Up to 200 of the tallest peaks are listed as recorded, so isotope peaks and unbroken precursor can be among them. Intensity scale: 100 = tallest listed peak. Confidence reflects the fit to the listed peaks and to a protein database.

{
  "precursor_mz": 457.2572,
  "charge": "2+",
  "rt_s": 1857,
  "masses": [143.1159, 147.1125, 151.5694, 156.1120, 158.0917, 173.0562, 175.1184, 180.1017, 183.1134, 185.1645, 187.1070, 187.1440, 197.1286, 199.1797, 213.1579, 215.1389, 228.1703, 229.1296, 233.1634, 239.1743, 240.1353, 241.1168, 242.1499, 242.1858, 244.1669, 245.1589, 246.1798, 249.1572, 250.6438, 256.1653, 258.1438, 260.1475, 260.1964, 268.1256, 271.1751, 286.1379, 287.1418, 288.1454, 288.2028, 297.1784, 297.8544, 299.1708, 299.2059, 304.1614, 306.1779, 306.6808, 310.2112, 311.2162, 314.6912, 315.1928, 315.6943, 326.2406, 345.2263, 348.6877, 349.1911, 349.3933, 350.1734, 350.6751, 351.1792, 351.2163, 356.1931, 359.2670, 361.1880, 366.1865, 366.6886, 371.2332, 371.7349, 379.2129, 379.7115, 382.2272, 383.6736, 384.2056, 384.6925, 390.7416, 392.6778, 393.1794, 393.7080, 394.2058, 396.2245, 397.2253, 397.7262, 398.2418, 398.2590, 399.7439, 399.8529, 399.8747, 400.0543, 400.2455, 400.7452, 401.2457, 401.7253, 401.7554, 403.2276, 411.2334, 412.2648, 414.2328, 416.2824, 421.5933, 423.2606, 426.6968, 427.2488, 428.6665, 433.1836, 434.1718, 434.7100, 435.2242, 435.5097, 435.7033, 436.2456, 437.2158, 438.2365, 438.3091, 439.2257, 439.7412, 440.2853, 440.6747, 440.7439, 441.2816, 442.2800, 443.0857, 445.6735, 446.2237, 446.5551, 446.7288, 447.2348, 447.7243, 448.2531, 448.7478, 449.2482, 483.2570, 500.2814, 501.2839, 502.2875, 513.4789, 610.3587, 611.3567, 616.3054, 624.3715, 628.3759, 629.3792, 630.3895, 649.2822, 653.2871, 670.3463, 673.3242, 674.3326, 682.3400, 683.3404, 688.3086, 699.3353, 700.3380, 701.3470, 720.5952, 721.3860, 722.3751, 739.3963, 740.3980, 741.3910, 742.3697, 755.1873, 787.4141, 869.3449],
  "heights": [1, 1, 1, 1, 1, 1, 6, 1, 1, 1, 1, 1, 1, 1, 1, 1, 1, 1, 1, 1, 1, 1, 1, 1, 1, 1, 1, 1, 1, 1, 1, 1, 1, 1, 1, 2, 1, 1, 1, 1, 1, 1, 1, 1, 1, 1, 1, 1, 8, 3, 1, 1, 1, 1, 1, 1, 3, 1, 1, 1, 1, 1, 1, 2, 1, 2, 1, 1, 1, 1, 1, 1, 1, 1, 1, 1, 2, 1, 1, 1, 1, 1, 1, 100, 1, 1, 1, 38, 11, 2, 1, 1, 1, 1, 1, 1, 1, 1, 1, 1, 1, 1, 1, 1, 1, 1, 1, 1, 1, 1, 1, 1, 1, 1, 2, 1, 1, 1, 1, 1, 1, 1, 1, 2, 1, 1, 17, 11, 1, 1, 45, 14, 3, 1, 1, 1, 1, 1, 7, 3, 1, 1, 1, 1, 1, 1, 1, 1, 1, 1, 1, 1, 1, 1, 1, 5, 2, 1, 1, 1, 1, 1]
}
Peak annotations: 175.12 y1 +R, 304.16 y2 +Q[+0.9840], 403.23 y3 +V, 500.28 y4 +P, 250.64 y4++, 628.38 y5 +K, 314.69 y5++, 371.23 y6++ +L, 399.74 y7++ +G, 173.06 b2 +DG, 286.14 b3 +L, 414.23 b4 +K, 610.36 b6 +PV, 739.40 b7 +Q[+0.9840], 158.09 y1-NH3, 483.26 y4-NH3, 306.18 y5-NH3++, 268.13 b3-H2O, 396.22 b4-H2O, 721.39 b7-H2O, 722.38 b7-NH3, 258.14 a3, 448.25 parent-H2O++, 448.75 parent-NH3++, 197.13 int. PV, 242.19 int. LK, 299.21 int. GLK, 438.31 int. LKPV, 287.14 b3 isotope, 306.68 y5-NH3++ isotope, 315.19 y5++ isotope, 315.69 y5++ 2nd isotope, 371.73 y6++ isotope, 449.25 parent-NH3++ isotope, 501.28 y4 isotope, 502.29 y4 2nd isotope, 629.38 y5 isotope, 740.40 b7 isotope
ID: DGLKPVQ[+0.9840]R, fairly confident, 95%
Theoretical neutral mass: 912.5029 Da; Precursor error: -3.3 ppm; Matched intensity: 68%; Protein match: DNA topoisomerase 4 subunit A (parC, P0AFI3); Position in protein: 36-43; Species: Escherichia coli

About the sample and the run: Protease for the digest: trypsin. Spectra were acquired by CID fragmentation; the instrument was LTQ Orbitrap Velos.